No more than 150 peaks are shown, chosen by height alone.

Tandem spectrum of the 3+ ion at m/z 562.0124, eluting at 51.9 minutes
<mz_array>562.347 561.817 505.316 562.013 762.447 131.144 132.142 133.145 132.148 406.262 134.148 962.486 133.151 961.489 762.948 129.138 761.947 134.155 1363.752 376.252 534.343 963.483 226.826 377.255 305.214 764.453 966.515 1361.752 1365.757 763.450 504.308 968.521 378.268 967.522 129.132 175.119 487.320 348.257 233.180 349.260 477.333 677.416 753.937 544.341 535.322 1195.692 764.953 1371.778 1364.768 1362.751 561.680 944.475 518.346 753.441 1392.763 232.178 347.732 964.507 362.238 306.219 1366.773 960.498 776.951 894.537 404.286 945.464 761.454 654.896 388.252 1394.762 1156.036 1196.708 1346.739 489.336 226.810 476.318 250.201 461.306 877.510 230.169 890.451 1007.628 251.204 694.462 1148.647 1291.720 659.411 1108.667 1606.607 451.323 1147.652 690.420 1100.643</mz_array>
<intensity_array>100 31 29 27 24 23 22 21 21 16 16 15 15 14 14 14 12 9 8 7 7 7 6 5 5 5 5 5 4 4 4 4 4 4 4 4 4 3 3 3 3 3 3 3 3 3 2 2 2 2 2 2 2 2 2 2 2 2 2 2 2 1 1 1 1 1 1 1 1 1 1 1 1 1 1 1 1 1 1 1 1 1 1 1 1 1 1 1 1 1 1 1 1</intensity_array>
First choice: [TMTpro]-AISTIAESK[TMTpro]R
Estimated probability: 0.90
Modifications: a TMTpro tag on the N-terminus and a TMTpro tag on K9 | Error: -1.3 ppm | Explained intensity: 35%
Assignments:
- 129.132: tag reporter
- 129.138: tag reporter
- 131.144: tag reporter
- 132.142: tag reporter
- 132.148: tag reporter
- 133.145: tag reporter
- 133.151: tag reporter
- 134.148: tag reporter
- 134.155: tag reporter
- 175.119: y1
- 305.214: intact tag
- 306.219: intact tag M+1
- 347.732: y3++
- 348.257: a1
- 376.252: b1
- 489.336: b2
- 504.308: y6++
- 562.013: prec+++
- 654.896: y9++
- 659.411: b4-H2O
- 677.416: b4
- 694.462: y3
- 877.510: y5-NH3
- 894.537: y5
- 1007.628: y6
- 1108.667: y7
- 1195.692: y8

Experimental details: Enzyme: trypsin. MS instrument: Orbitrap Fusion Lumos.